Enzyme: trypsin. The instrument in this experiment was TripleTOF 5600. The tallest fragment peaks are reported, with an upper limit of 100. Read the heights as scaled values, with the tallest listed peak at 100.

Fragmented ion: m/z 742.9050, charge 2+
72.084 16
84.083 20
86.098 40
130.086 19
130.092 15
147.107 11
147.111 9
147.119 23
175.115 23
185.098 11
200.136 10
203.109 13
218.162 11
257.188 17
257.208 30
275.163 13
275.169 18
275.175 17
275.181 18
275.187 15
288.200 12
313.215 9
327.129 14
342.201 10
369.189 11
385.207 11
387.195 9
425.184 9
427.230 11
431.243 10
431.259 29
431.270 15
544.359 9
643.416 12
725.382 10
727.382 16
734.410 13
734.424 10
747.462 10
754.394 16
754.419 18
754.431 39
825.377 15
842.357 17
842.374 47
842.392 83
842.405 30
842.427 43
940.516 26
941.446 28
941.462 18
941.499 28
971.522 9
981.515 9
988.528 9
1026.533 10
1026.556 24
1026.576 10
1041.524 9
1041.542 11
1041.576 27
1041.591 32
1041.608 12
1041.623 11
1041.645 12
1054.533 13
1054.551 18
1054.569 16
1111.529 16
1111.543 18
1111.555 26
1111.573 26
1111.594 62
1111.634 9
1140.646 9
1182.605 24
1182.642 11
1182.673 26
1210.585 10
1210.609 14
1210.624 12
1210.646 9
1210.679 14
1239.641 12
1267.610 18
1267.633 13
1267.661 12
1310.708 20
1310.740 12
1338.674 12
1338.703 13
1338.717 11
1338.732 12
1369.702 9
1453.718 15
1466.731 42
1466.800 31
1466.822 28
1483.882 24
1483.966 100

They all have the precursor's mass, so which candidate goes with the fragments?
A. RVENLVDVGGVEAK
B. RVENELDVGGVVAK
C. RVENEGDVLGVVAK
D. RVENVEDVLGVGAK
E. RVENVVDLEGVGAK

D - RVENVEDVLGVGAK.

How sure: 0.99
Matched peaks:
- 86.10: L/I immonium
- 130.09: y_1-NH3
- 147.11: y_1
- 275.17: y_3
- 431.26: y_5
- 643.42: y_7
- 727.38: b_6
- 825.38: b_7-NH3
- 842.41: b_7
- 941.46: b_8
- 1026.56: a_9
- 1054.55: b_9
- 1111.57: b_10
- 1182.64: a_11
- 1210.65: b_11
- 1267.66: b_12
- 1310.71: y_13-H2O
- 1338.70: b_13